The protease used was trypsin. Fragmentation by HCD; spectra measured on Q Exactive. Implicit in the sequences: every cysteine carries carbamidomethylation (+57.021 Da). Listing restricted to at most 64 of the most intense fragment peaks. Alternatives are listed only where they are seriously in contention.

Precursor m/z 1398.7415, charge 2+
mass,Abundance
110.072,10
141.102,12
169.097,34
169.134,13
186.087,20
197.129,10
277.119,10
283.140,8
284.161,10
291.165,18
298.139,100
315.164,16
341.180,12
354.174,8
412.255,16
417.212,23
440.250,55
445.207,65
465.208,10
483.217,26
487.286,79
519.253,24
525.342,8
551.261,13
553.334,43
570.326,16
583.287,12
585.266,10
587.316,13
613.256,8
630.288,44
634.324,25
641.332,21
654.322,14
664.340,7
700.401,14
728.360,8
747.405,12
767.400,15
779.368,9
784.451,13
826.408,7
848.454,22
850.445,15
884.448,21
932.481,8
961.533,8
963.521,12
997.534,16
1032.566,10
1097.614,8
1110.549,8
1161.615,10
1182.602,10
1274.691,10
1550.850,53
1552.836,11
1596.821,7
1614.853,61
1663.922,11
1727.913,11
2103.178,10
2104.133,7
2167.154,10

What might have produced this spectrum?
  GQPAEFPVSGVIPGWIEALTLM(ox)PVGSK (prob. 99%)

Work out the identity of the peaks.
298.139  int. PAE
487.286  y5
445.207  int. PAEF
1614.853  y15
440.250  int. PVSGV
1550.850  y15-CH4SO
630.288  b6
553.334  int. PVSGVI
483.217  b5
634.324  y6
848.454  y8
641.332  int. PAEFPV
186.087  b2
291.165  y3
570.326  y6-CH4SO
654.322  int. PGWIEA
784.451  y8-CH4SO
341.180  int. PVSG
583.287  int. PGWIE
747.405  y7
1727.913  y16
2167.154  y21
1182.602  b12
1161.615  y11
1274.691  y12
465.208  b5-H2O
1032.566  y10
2103.178  y21-CH4SO
284.161  int. PVS
354.174  b4
1097.614  y11-CH4SO
961.533  y9
613.256  b6-NH3
283.140  b3
826.408  b8
1596.821  y15-H2O

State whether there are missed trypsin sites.
Count: 0.